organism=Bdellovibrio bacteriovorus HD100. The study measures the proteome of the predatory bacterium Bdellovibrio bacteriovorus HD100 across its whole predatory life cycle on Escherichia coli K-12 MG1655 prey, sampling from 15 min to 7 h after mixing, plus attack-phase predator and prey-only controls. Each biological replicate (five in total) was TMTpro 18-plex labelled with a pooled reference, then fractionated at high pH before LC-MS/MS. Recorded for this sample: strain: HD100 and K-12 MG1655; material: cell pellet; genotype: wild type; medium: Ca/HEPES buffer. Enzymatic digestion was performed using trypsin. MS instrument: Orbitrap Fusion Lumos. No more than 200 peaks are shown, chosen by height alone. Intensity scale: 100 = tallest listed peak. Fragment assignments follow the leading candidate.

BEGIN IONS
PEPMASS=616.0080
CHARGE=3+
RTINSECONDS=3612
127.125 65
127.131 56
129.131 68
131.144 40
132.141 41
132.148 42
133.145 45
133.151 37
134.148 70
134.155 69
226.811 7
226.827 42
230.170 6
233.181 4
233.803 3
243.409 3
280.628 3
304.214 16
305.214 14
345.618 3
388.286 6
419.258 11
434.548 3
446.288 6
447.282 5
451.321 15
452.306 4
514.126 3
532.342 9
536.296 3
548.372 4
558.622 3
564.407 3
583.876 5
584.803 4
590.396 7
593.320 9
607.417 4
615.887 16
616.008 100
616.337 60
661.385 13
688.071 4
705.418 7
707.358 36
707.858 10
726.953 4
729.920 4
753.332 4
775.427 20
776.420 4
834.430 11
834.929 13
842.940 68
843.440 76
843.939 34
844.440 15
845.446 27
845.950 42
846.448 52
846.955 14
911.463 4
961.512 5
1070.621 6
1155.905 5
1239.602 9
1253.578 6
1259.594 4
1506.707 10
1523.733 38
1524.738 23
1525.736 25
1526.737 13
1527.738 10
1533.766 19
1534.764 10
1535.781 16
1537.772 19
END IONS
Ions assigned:
* 127.125 = reporter
* 127.131 = reporter
* 129.131 = reporter
* 131.144 = reporter
* 132.141 = reporter
* 132.148 = reporter
* 133.145 = reporter
* 133.151 = reporter
* 134.148 = reporter
* 134.155 = reporter
* 304.214 = y2 2+
* 305.214 = tag ion
* 419.258 = b1
* 451.321 = y1
* 532.342 = b2
* 536.296 = y5 2+
* 584.803 = y6-NH3 2+
* 590.396 = y2-NH3
* 593.320 = y6 2+
* 607.417 = y2
* 616.008 = prec 3+
* 616.337 = prec 3+ isotope
* 661.385 = b3
* 705.418 = y3-NH3
* 775.427 = b4
* 961.512 = b5
* 1239.602 = b7
Putative peptide: (+304.21)-NLENWYDRK(+304.21)
Match confidence: 99%
PTMs: a TMTpro tag on the N-terminus and a TMTpro tag on K9
Calculated mass: 1845.0030 Da
Mass error: -0.5 ppm
Matched intensity: 53%
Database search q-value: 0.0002
Precursor neutral mass: 1845.002 Da